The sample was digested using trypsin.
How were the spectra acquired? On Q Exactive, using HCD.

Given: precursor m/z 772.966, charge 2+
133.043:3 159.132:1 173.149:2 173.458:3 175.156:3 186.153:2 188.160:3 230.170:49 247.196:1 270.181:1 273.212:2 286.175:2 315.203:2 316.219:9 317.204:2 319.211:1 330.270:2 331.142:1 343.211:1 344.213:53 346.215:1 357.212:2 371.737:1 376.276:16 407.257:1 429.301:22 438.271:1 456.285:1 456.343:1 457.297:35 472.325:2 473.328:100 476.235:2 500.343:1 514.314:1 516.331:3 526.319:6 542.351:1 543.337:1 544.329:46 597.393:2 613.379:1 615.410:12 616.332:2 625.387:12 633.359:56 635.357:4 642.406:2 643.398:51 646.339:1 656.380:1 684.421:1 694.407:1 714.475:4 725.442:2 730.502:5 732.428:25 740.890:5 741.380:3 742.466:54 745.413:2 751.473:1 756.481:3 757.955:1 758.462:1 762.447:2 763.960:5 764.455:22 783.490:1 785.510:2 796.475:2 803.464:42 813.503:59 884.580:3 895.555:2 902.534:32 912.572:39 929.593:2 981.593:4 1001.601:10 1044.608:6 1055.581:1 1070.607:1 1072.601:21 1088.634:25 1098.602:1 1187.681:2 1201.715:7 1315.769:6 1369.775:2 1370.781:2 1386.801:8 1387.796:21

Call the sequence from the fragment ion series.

With a charge of 2+, the precursor at m/z 772.966 amounts to 1543.917 Da as a neutral molecule.

y ladder, starting at 19.018 for water plus a proton, read from the C-terminus:
y1 376.276: +357.258 = K(+229.16)
y2 473.328: +97.052 = P
y3 633.359: +160.031 = C(+57.02)
y4 732.428: +99.069 = V
y5 803.464: +71.036 = A
y6 902.534: +99.070 = V
y7 1001.601: +99.067 = V
y8 1088.634: +87.033 = S
y9 1201.715: +113.081 = L/I
What is left from the last y ion to MH+: 343.21 = N with the terminal +229.16

b series, N-terminal end first, starting from the mass of a proton (1.007):
b1 344.213: +343.206 = N with the terminal +229.16
b2 457.297: +113.084 = L/I
b3 544.329: +87.032 = S
b4 643.398: +99.069 = V
b5 742.466: +99.068 = V
b6 813.503: +71.037 = A
b7 912.572: +99.069 = V
b8 1072.601: +160.029 = C(+57.02)
Final b -> MH+ less water: 454.31 = a gap that may be K(+229.16) + P (this step gives no order)

Result: [+229.1629]-NISVVAVC[+57.0215]PK[+229.1629], 1543.916 Da (calculated). The ladders do not distinguish L from I.

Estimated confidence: confident, 99%
Peak annotations: 133.043 C(cam) immonium, 230.170 intact tag, 270.181 internal VVA, 286.175 internal SVV, 316.219 a(1)+, 331.142 internal AVC[+57.0215], 344.213 b(1)+, 357.212 internal SVVA, 376.276 y(1)+, 429.301 a(2)+, 457.297 b(2)+, 473.328 y(2)+, 516.331 a(3)+, 526.319 b(3)-H2O+, 544.329 b(3)+, 616.332 y(3)-NH3+, 625.387 b(4)-H2O+, 633.359 y(3)+, 643.398 b(4)+, 714.475 a(5)+, 725.442 b(5)-NH3+, 732.428 y(4)+, 742.466 b(5)+, 763.960 parent-H2O++, 764.455 parent-NH3++, 785.510 a(6)+, 796.475 b(6)-NH3+, 803.464 y(5)+, 813.503 b(6)+, 884.580 a(7)+, 902.534 y(6)+, 912.572 b(7)+, 1001.601 y(7)+, 1044.608 a(8)+, 1055.581 b(8)-NH3+, 1072.601 b(8)+, 1088.634 y(8)+, 1201.715 y(9)+